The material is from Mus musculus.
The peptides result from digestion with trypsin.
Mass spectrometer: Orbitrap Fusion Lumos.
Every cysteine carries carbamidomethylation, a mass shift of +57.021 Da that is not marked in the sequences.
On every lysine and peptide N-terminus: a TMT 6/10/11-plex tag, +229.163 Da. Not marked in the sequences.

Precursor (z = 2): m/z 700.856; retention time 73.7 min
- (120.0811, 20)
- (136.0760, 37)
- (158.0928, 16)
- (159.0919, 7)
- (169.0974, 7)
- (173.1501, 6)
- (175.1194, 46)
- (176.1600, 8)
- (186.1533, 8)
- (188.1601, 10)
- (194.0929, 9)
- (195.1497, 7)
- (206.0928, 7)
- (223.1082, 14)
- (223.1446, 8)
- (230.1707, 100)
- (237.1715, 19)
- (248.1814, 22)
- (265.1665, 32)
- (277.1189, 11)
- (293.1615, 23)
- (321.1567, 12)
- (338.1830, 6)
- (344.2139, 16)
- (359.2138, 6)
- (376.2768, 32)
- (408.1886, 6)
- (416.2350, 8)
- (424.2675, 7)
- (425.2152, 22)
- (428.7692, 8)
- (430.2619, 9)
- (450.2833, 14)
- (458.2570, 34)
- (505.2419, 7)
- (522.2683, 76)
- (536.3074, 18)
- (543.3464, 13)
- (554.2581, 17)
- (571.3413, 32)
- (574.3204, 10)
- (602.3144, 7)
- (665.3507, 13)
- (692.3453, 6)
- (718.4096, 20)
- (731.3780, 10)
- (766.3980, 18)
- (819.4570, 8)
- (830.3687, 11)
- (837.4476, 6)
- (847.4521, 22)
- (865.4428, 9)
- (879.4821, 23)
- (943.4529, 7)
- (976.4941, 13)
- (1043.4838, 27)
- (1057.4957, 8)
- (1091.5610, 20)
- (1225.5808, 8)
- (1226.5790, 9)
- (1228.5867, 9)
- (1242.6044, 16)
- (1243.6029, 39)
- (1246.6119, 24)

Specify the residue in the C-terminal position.
R, that is, arginine.

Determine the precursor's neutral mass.
With 1.00728 as the proton mass, (m/z − 1.00728) × 2 = 1399.697 Da.

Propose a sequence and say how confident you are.
NNIFEESYR (confidence 99%)

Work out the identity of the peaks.
120.08 → imm(F)
136.08 → imm(Y)
158.09 → y1-NH3
175.12 → y1
230.17 → whole tag
321.16 → y2-NH3
338.18 → y2
344.21 → b1
408.19 → y3-NH3
425.22 → y3
430.26 → a2
458.26 → b2
543.35 → a3
554.26 → y4
571.34 → b3
692.35 → prec-NH3^2
718.41 → b4
819.46 → a5
830.37 → y6
847.45 → b5
943.45 → y7
976.49 → b6
1057.50 → y8